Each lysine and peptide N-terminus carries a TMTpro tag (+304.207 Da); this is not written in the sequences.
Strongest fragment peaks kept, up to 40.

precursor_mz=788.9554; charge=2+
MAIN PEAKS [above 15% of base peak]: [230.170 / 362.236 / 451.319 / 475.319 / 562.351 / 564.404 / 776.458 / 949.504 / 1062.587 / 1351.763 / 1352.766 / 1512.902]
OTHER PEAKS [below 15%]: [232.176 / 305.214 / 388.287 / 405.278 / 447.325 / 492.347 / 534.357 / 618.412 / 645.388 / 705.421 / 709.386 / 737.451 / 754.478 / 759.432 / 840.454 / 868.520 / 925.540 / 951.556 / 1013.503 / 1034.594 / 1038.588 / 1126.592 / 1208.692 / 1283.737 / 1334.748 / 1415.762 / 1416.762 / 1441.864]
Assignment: GLSM[Oxidation]NW[Trp->Kynurenin]LK
Confidence in the match: 0.90
Modifications: oxidation on M4 and oxidation to kynurenine on W6
Monoisotopic mass: 1575.8940 Da
Matched intensity: 47%
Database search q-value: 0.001
Source protein: Mitochondrial coenzyme A transporter SLC25A42 (Slc25a42, Q8R0Y8)
Location: 287-294
Protein's organism: Mus musculus
Precursor neutral mass: 1575.896 Da
Stretches of unproven order: none
Peak assignments: tag ion at 305.214; b1 at 362.236; a2 at 447.325; y1 at 451.319; b2 at 475.319; a3 at 534.357; b3 at 562.351; y2 at 564.404; b4-CH4SO at 645.388; b4 at 709.386; y3-NH3 at 737.451; y3 at 754.478; b5-CH4SO at 759.432; y4 at 868.520; b6-CH4SO at 949.504; y5-CH4SO at 951.556; b6 at 1013.503; y6-CH4SO at 1038.588; b7-CH4SO at 1062.587; b7 at 1126.592

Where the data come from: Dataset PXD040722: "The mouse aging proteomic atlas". Species sampled: Mus musculus. Sample details: strain: C57BL/6J; genotype: wild type; mixed in run: ages 6, 15, 24 and 30 months. For digestion, trypsin was used. The measurements were made on Orbitrap Fusion Lumos.